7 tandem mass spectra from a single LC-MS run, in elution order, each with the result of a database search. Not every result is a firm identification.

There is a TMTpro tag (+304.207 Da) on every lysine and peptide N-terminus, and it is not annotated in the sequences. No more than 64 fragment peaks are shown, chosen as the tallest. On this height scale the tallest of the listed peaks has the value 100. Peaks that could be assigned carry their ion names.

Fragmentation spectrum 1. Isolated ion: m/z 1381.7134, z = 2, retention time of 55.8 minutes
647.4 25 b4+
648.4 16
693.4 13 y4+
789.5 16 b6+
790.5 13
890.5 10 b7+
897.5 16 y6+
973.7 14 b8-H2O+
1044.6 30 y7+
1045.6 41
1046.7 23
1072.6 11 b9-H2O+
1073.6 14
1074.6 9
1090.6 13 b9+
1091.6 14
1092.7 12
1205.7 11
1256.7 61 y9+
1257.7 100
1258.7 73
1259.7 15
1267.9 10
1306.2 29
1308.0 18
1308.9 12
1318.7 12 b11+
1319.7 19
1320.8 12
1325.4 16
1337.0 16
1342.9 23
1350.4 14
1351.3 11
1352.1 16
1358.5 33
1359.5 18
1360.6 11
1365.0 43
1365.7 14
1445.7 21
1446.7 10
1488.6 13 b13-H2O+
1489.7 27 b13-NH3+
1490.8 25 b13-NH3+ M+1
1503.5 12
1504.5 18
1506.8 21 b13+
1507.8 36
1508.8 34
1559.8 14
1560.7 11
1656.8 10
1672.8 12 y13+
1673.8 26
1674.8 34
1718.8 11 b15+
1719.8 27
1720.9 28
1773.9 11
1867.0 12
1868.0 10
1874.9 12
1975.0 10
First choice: IGGDAATTVNNSTPDFGFGGQK - highly likely
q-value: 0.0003; Observed mass: 2761.412 Da

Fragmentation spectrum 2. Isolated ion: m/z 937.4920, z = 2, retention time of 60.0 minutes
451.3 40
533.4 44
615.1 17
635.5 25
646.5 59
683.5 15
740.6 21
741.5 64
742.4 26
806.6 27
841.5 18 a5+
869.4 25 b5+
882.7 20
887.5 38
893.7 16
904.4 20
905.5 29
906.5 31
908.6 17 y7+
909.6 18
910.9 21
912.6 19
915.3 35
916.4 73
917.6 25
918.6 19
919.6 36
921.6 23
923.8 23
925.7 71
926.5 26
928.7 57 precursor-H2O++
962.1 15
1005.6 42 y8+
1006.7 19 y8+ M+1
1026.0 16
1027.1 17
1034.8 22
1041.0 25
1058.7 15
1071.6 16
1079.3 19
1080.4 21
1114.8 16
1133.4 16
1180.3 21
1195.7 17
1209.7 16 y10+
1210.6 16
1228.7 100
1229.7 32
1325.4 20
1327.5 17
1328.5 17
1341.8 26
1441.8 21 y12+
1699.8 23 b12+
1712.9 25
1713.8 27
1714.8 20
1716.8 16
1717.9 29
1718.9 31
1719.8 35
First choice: QTMGFPLLTYQDR - highly likely
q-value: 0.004; Observed mass: 1872.969 Da

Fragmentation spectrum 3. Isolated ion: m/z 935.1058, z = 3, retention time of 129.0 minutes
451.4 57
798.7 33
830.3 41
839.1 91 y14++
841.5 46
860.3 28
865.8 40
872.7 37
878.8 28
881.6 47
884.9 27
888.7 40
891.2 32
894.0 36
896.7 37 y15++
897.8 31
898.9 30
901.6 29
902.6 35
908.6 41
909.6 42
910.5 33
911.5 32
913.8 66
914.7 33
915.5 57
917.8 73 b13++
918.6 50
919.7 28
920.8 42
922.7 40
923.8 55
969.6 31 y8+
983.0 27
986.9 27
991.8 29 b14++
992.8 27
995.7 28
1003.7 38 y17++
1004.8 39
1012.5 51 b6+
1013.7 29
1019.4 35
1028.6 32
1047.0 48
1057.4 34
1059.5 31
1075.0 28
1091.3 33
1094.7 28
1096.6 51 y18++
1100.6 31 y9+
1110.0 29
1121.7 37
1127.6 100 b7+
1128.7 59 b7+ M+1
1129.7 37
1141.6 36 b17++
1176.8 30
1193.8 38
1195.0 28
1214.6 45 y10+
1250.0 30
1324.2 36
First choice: GSYWTLDPDSYNMFENGSFLR - highly likely
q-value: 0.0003; Observed mass: 2802.296 Da

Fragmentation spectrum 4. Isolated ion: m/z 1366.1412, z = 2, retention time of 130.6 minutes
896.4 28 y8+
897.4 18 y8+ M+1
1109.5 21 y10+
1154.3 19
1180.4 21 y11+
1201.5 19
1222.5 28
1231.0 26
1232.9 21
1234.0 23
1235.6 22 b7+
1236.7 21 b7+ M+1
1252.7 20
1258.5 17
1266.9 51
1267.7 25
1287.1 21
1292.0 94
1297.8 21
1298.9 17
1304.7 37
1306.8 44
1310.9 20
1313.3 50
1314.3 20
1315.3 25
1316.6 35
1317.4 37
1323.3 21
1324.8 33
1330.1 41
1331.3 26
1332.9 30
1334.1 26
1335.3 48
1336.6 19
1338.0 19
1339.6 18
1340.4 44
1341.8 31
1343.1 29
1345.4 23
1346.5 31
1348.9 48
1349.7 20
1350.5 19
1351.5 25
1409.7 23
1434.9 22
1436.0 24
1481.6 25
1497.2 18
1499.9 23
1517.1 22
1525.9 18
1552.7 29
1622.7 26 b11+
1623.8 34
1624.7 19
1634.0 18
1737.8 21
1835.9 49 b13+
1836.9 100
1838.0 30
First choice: VYINYYDMNAANVGWNNSTFA - about even
Observed mass: 2730.268 Da

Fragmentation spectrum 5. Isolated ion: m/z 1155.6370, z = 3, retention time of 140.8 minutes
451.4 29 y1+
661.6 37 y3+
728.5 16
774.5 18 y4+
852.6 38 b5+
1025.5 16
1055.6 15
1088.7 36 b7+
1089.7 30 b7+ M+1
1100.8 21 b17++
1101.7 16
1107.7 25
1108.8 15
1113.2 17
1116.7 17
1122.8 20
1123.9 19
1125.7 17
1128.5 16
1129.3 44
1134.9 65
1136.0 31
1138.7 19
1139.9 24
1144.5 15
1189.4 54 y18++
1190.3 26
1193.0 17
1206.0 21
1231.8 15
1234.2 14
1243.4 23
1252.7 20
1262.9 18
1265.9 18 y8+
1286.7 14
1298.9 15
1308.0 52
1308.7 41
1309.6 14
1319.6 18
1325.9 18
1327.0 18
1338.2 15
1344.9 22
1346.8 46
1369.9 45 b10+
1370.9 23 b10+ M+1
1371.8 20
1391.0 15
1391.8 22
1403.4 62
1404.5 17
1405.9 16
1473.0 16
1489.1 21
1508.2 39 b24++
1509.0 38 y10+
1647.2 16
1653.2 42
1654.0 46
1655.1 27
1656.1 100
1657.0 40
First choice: ISSLM[Oxidation]HVPPSLFTEPNEISQYLPIK - highly likely
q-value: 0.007; Observed mass: 3463.889 Da

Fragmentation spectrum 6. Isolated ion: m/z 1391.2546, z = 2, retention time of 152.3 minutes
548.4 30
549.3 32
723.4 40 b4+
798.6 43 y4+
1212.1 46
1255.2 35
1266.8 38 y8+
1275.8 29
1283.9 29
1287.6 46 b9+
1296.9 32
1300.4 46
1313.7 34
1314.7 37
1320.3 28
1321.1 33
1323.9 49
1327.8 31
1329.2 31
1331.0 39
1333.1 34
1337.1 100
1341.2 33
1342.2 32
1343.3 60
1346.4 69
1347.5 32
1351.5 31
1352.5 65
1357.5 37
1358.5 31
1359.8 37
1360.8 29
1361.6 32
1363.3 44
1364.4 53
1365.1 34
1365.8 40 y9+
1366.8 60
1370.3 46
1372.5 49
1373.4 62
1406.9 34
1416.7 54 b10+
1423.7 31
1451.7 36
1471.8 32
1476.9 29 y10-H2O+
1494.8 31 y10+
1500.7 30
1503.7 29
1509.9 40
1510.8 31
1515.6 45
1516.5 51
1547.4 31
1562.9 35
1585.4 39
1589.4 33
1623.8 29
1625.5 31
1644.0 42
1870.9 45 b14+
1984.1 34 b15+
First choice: TMADSSYNLEVQNILSFLK - highly likely
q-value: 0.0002; Observed mass: 2780.495 Da

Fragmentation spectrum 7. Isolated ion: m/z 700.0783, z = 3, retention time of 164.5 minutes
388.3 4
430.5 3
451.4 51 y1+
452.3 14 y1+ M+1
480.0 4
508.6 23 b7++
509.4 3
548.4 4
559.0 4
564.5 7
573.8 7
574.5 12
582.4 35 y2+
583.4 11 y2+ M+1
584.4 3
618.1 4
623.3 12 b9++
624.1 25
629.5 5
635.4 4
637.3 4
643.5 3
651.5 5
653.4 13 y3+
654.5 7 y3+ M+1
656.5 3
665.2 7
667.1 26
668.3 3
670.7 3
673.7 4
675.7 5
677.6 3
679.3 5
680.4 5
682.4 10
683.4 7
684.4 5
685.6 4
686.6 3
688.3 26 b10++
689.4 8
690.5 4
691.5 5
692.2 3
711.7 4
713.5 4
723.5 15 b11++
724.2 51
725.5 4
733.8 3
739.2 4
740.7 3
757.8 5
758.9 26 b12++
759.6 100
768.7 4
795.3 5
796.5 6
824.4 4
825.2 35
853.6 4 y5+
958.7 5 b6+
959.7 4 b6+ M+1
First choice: SLQLLVGMVEAAMK - almost certain
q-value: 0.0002; Observed mass: 2097.213 Da

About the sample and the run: The sample material stems from Homo sapiens. Experimental condition: strain: HEK293T; material: cultured cells; extract: AHA-labelled newly synthesized proteins, streptavidin enrichment. The proteins underwent trypsin digestion. These are CID spectra acquired on Orbitrap Fusion Lumos. The fragment scans are low resolution (about ±0.5 m/z).